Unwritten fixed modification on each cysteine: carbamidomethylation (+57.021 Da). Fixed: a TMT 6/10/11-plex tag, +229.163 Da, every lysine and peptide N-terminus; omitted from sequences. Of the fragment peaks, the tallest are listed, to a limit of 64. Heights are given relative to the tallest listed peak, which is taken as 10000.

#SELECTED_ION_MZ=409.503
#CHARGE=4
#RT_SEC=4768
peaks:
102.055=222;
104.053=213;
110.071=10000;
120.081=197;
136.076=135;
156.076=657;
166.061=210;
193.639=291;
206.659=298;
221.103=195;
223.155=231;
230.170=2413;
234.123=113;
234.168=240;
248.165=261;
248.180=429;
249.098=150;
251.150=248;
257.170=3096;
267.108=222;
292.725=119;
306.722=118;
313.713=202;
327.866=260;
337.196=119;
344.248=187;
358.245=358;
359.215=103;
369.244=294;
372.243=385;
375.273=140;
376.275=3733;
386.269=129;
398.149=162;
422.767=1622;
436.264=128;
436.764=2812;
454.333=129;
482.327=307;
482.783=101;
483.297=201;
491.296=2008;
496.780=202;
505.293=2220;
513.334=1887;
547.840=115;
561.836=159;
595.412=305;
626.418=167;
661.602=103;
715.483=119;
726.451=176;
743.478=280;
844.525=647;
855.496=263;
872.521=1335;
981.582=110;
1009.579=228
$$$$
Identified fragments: 110.071 [imm H]; 376.275 [y1]; 257.170 [y2^2]; 436.764 [b5^2]; 230.170 [intact tag]; 505.293 [b6^2]; 513.334 [y2]; 872.521 [b5]; 844.525 [a5]; 372.243 [b4^2]; 482.327 [b2-NH3]; 595.412 [b3-NH3]; 193.639 [b1^2]; 743.478 [b4]; 855.496 [b5-NH3]; 251.150 [HI internal]; 223.155 [HI-CO internal]; 1009.579 [b6]; 267.108 [EH internal]; 102.055 [imm E]; 104.053 [imm M]; 313.713 [y3^2]; 496.780 [b6-NH3^2]; 726.451 [b4-NH3]; 626.418 [y3]; 398.149 [MEH internal]; 561.836 [b7^2]; 249.098 [EH-H2O internal]; 386.269 [b1]; 337.196 [b6^3]; 715.483 [a4]; 306.722 [b3^2]; 981.582 [a6]
Best hit: RILMEHIHK
Conf.: almost certain
Modifications: only the fixed ones | Backbone bonds with an ion: 7 of 8 | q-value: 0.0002 | Neutral mass: 1633.983 Da | Order not fixed by the main ion series: none

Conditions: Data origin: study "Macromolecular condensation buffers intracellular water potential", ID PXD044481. Sample origin: Mus musculus. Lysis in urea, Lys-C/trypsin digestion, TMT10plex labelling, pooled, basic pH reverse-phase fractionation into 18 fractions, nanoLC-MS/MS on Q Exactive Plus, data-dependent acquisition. The sample: material: primary lung fibroblasts; tmt channels: control, hypoosmotic, hyperosmotic, low temperature, high temperature (duplicates) mixed in one run. The protease used was trypsin. Acquired with HCD fragmentation.